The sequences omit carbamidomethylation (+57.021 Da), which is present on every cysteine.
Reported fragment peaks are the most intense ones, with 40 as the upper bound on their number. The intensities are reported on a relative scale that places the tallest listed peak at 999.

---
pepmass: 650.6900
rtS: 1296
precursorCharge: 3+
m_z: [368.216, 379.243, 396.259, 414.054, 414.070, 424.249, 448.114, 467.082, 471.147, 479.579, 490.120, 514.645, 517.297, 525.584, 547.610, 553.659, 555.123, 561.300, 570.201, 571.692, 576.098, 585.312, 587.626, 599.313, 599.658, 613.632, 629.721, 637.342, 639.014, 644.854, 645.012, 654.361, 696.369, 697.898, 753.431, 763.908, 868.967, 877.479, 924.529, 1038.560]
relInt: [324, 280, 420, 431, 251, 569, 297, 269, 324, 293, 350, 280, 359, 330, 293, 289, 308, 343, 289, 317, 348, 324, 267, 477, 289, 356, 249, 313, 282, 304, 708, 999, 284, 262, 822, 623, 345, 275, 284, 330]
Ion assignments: [(368.216, "y6-H2O++"), (396.259, "a4"), (424.249, "b4"), (517.297, "y4"), (585.312, "y15+++"), (599.313, "b11++"), (637.342, "y5-NH3"), (644.854, "y11++"), (645.012, "p-NH3+++"), (654.361, "y5"), (753.431, "y6"), (763.908, "y13++"), (868.967, "y15-NH3++"), (877.479, "y15++"), (1038.560, "y9")]
Sequence: PVNLHTIHDGIVHTIQR
Assignment confidence: 0.90
Modified residues: none; Intensity explained: 49%; Cleavages seen: 7 of 16; Measured neutral mass: 1949.048 Da; Stretches of unproven order: P1-V2, N3-L4, H5-T6, I7-H8, D9-I11, T14-R17

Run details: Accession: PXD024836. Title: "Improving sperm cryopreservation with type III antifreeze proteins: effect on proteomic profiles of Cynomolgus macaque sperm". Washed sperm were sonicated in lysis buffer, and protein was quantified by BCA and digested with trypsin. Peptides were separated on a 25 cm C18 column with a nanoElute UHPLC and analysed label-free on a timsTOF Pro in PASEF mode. Conditions of this sample: organism: Macaca fascicularis; material: sperm. Digest: trypsin. Mass spectrometer: timsTOF Pro.